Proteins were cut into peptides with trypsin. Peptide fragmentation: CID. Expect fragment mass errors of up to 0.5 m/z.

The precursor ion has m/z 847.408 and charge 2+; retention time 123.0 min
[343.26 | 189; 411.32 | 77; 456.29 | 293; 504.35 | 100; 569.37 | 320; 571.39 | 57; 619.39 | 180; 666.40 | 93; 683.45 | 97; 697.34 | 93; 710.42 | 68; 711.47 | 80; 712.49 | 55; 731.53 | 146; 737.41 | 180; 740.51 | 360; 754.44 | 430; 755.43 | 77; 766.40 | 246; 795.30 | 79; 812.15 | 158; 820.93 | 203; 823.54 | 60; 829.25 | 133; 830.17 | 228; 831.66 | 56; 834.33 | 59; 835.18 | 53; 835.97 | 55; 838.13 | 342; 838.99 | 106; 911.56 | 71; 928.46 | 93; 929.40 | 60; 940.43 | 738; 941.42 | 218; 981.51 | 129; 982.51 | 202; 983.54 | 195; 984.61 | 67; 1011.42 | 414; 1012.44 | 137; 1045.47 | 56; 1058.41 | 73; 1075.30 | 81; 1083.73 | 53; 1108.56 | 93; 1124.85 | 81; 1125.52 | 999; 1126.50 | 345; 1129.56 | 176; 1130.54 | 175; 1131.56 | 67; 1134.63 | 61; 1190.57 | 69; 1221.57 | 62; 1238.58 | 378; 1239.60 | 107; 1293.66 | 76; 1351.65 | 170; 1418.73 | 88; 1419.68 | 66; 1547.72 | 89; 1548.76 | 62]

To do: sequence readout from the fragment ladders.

The precursor ion at m/z 847.408 carries charge 2+, so its neutral mass is 1692.801 Da.

y fragments, read from the C-terminus, starting with one water and one proton (19.018):
y? 504.35: +485.33 = an unread stretch
y? 619.39: +115.04 = D
y? 766.40: +147.01 = F
y? 940.43: +174.03 = a mass that would fit S + S
y? 1011.42: +70.99 = A
y? 1125.52: +114.10 = N
y? 1238.58: +113.06 = L/I
y? 1351.65: +113.07 = L/I
Step from the last y ion to MH+: 342.16 = a gap that may be R + W (this step gives no order)

In the b series, reading runs from the N-terminus and begins at a proton (1.007):
b? 343.26: +342.25 = a gap that may be R + W (this step gives no order)
b? 456.29: +113.03 = L/I
b? 569.37: +113.08 = L/I
b? 683.45: +114.08 = N
b? 754.44: +70.99 = A
b? 928.46: +174.02 = a mass that would fit S + S
b? 1190.57: +262.11 = a gap that may be D + F, or D + M(+15.99), or M + M, or V + Y (this step gives no order)
b? 1418.73: +228.16 = a gap that may be D + L/I, or E + V, or M + P, or N + N (this step gives no order)
b? 1547.72: +128.99 = E
What remains between the final b ion and the whole peptide (MH+, less water)? 128.08 = K/Q

Partial sequence: [gap 342.25]LLNA[gap 174.02]FD[gap 228.16]E(K/Q). L stands for leucine or isoleucine, which have the same mass.

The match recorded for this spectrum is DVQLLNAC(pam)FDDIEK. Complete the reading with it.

The gap of 342.25 is DVQ, calculated 342.154.
The gap of 174.02 is C(pam), calculated 174.046.
The gap of 228.16 is DI, calculated 228.111.
The whole peptide comes to 1692.803 Da, against 1692.801 measured.

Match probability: 90%
Explained peaks: [(1125.52, "y9+"), (940.43, "y7+"), (754.44, "b7+"), (1011.42, "y8+"), (1238.58, "y10+"), (740.51, "y12++"), (1126.50, "y9+ M+1"), (838.13, "precursor-H2O++"), (569.37, "b5+"), (456.29, "b4+"), (766.40, "y6+"), (941.42, "y7+ M+1"), (343.26, "b3+"), (619.39, "y5+"), (737.41, "b7-NH3+"), (1351.65, "y11+"), (731.53, "y12-H2O++"), (1012.44, "y8+ M+1"), (1239.60, "y10+ M+1"), (504.35, "y4+"), (683.45, "b6+"), (928.46, "b8+"), (1108.56, "y9-NH3+"), (666.40, "b6-NH3+"), (1547.72, "b13+"), (1418.73, "b12+"), (755.43, "b7+ M+1"), (1058.41, "b9-NH3+"), (911.56, "b8-NH3+"), (1190.57, "b10+"), (1419.68, "b12+ M+1"), (1548.76, "b13+ M+1"), (1221.57, "y10-NH3+"), (929.40, "b8+ M+1")]